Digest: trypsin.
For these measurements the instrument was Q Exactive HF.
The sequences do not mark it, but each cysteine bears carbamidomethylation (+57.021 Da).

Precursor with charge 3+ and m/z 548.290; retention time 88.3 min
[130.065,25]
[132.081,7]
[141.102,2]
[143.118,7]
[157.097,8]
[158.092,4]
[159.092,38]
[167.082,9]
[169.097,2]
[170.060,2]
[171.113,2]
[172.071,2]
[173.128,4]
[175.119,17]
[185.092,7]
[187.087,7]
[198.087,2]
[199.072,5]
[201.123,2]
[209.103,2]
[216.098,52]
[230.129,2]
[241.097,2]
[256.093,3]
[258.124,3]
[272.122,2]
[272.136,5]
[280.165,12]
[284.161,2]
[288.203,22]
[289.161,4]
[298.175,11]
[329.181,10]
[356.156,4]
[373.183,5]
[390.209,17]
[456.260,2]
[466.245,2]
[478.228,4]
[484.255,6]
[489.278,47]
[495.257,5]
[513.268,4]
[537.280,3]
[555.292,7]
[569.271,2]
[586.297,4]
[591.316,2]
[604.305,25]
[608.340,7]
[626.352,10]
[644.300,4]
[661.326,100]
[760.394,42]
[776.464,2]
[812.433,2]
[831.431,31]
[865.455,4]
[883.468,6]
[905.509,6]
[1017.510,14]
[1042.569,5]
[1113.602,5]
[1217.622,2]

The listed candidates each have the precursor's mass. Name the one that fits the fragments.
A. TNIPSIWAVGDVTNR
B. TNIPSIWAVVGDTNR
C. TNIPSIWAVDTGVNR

Answer: A
The counts of b and y ions that match are 16 for A, 14 for B and 13 for C.

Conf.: 99%
Labelled peaks:
- 143.118: AV-CO internal
- 157.097: VG internal
- 158.092: y1-NH3
- 159.092: imm(W)
- 167.082: PS-H2O internal
- 171.113: AV internal
- 173.128: SI-CO internal
- 175.119: y1
- 185.092: PS internal
- 198.087: b2-H2O
- 199.072: b2-NH3
- 201.123: SI internal
- 216.098: b2
- 230.129: WA-CO internal
- 258.124: WA internal
- 272.122: VGD internal
- 272.136: y2-NH3
- 280.165: IPS-H2O internal
- 289.161: y2
- 298.175: IPS internal
- 329.181: b3
- 373.183: y3-NH3
- 390.209: y3
- 484.255: PSIW internal
- 489.278: y4
- 495.257: b5-H2O
- 513.268: b5
- 555.292: PSIWA internal
- 586.297: y5-H2O
- 604.305: y5
- 608.340: b6-H2O
- 626.352: b6
- 644.300: y6-NH3
- 661.326: y6
- 760.394: y7
- 812.433: b7
- 831.431: y8
- 865.455: b8-H2O
- 883.468: b8
- 1017.510: y9
- 1217.622: y11